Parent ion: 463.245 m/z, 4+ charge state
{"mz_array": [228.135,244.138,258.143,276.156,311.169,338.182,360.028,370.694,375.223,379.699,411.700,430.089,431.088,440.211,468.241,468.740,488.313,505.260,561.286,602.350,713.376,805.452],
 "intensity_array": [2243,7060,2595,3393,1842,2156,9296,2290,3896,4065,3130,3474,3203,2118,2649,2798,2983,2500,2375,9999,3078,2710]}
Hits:
1. HTKPNPM[Oxidation]LGQQGGIVEK 90%
Molecular formula: C79H132N24O25S; Theoretical neutral mass: 1848.9516 Da; Share of listed intensity explained: 49%; Bond coverage: 7 of 16; From protein: Large ribosomal subunit protein uL24 (rplX, Q9HWE6); Position in protein: 44-60; Neutral mass: 1848.951 Da
Fragment matches:
ion	m/z
int(GGI)	228.135
y2-H2O	258.143
y2	276.156
b6²⁺	338.182
y3	375.223
b7²⁺	411.700
b8²⁺	468.241
b8²⁺ 13C	468.740
y4	488.313
y6	602.350
y7-NH3	713.376

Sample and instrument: Biological source: Pseudomonas aeruginosa PAO1. Sample conditions: material: cells; medium: M9 minimal medium; time: 16 h (mid-log phase). Enzyme used for proteolysis: trypsin. Acquisition was done on Q Exactive.